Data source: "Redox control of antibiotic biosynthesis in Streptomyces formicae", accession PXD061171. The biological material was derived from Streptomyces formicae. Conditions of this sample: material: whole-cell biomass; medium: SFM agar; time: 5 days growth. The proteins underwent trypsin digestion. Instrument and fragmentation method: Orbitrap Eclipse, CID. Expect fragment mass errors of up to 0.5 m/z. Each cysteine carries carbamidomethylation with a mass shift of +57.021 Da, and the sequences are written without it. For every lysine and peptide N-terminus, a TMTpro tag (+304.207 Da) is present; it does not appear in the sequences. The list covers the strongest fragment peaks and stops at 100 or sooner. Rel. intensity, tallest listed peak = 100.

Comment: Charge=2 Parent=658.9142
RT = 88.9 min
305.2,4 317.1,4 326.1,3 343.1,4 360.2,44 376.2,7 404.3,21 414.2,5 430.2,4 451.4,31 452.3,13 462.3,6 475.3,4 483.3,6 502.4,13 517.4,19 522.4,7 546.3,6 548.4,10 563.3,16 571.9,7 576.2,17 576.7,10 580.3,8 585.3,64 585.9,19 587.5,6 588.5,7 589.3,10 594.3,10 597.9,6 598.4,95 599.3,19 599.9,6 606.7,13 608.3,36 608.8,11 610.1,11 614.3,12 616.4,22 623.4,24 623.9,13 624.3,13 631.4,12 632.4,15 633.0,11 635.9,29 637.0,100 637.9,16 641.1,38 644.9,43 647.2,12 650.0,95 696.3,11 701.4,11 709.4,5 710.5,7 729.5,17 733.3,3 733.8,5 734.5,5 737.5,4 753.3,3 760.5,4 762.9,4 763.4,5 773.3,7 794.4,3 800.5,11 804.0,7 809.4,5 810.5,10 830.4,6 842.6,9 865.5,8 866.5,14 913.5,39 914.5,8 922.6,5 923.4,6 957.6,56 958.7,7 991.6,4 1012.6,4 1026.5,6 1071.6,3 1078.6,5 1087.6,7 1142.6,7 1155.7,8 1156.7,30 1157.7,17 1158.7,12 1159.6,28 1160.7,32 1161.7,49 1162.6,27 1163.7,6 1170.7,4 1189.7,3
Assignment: VLVLLDNAR
Confidence: very strong, 99%
Also possible: -
Modifications: only the fixed ones | Calculated monoisotopic mass: 1315.8148 Da | Precursor mass error: -0.7 ppm | Share of listed intensity explained: 32% | Residues whose order the peaks leave open: none
Fragment annotation: 343.1 y3-NH3; 360.2 y3; 376.2 a1; 404.3 b1; 475.3 y4; 517.4 b2; 598.4 b3-H2O; 599.3 b3-H2O iso1; 616.4 b3; 650.0 prec-H2O^2; 701.4 y6; 729.5 b4; 800.5 y7; 842.6 b5; 913.5 y8; 914.5 y8 iso1; 957.6 b6; 958.7 b6 iso1; 1071.6 b7; 1142.6 b8